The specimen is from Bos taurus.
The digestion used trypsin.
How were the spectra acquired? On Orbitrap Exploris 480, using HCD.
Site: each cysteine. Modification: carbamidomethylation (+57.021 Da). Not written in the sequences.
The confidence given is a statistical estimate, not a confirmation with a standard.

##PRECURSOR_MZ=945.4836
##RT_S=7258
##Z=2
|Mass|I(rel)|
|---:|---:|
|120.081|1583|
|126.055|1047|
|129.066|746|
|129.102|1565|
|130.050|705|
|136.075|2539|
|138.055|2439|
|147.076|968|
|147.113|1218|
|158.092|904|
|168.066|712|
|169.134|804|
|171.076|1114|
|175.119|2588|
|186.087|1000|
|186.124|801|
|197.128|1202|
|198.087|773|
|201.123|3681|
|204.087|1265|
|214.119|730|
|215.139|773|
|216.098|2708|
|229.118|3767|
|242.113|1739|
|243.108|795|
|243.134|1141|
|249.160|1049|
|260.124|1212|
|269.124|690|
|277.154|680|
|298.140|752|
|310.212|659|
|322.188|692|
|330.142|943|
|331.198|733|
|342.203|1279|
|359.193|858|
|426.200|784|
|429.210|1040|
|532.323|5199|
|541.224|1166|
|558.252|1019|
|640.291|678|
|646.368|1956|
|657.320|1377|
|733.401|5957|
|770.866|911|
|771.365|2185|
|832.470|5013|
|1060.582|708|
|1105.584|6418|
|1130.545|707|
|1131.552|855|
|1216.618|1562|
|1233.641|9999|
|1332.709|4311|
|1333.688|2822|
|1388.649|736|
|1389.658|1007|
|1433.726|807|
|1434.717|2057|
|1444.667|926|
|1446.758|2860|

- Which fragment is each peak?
  175.119 [y(1)], 322.188 [y(2)], 532.323 [y(4)], 646.368 [y(5)], 733.401 [y(6)], 832.470 [y(7)], 1105.584 [y(9)], 1233.641 [y(10)], 1332.709 [y(11)], 1446.758 [y(12)], 229.118 [b(2)], 558.252 [b(5)], 657.320 [b(6)], 158.092 [y(1)-NH3], 1216.618 [y(10)-NH3], 298.140 [b(3)-H2O], 426.200 [b(4)-H2O], 541.224 [b(5)-NH3], 640.291 [b(6)-NH3], 201.123 [a(2)], 186.124 [internal NV-CO], 198.087 [internal SQ-H2O], 214.119 [internal NV], 216.098 [internal SQ], 243.108 [internal QN], 330.142 [internal SQN], 429.210 [internal SQNV], 120.081 [F immonium]

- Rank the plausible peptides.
  DLSQNVQCIVSNPLFR
Confidence in the match: confident

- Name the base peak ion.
  It is y(10) at m/z 1233.641: the last 10 residues (QCIVSNPLFR), charge 1+.

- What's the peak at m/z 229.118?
  m/z: 229.118 | Ion: b(2) | Description: the first 2 residues (DL), charge 1+

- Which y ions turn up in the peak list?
  y1, y2, y4, y5, y6, y7, y9, y10, y11 and y12.